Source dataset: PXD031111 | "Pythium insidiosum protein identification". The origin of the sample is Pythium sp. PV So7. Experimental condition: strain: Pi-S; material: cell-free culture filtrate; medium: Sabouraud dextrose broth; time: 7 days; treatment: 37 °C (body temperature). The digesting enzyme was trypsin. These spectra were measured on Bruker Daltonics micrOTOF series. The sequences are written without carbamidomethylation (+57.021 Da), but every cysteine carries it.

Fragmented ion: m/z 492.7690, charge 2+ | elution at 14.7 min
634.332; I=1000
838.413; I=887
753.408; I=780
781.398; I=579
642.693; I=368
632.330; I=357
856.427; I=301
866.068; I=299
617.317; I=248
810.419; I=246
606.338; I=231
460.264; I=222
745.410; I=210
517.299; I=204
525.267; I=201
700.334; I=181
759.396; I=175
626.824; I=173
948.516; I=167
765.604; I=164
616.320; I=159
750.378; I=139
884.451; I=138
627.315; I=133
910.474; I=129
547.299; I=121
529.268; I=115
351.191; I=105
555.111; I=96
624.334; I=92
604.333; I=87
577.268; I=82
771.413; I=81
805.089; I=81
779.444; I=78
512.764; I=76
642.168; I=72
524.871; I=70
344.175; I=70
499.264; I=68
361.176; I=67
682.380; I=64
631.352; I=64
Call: GRFVSSFGK
Assignment confidence: very strong
Modified residues: none
Formula: C45H69N13O12
Theoretical neutral mass: 983.5189 Da
Error: +4.6 ppm
Matched intensity: 50%
Bonds covered: 7 of 8
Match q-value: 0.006
Stretches of unproven order: G1-R2
Matched peaks:
525.267: y5
624.334: y6
771.413: y7
460.264: b4
547.299: b5
634.332: b6
781.398: b7
838.413: b8
910.474: y8-NH3
344.175: b3-NH3
616.320: b6-H2O
606.338: a6
753.408: a7